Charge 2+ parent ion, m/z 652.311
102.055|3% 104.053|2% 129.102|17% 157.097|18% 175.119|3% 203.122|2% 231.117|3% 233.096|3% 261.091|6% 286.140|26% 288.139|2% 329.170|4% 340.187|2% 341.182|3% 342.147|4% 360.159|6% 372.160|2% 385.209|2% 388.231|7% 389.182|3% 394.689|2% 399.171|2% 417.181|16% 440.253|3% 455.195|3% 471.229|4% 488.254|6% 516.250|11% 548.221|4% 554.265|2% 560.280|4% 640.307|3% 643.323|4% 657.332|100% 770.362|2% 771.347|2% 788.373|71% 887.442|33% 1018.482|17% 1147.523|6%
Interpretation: GVEMVMPGDNVR
Chance of being right: 99%
Modified residues: none; Molecular formula: C53H90N16O18S2; Calculated mass: 1302.6060 Da; Matched intensity: 92%; Observed mass: 1302.607 Da; Peptide ends: one end was not made by the enzyme; Order not fixed by the main ion series: G1-V2, G8-D9, N10-V11
Annotation: 175.119 = y1 +R | 388.231 = y3 +NV | 560.280 = y5 +GD | 657.332 = y6 +P | 329.170 = y6++ | 788.373 = y7 +M | 394.689 = y7++ | 887.442 = y8 +V | 1018.482 = y9 +M | 1147.523 = y10 +E | 157.097 = b2 +GV | 286.140 = b3 +E | 417.181 = b4 +M | 516.250 = b5 +V | 640.307 = y6-NH3 | 770.362 = y7-H2O | 771.347 = y7-NH3 | 399.171 = b4-H2O | 129.102 = a2 | 488.254 = a5 | 203.122 = MV-CO internal | 231.117 = MV internal | 233.096 = EM-CO internal | 261.091 = EM internal | 342.147 = VEM-H2O internal | 360.159 = VEM internal | 102.055 = imm E | 104.053 = imm M

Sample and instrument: Conditions of this sample: organism: Desulfofundulus kuznetsovii; strain: TPOSR; material: cells; genotype: wild type; treatment: electron donor: butanol; dose: 5 mM; medium: sulfate basal medium with cobalt and vitamin B12; time: mid-exponential phase; setting: 55 °C. enzyme=trypsin. Setup: Orbitrap Exploris 480, HCD.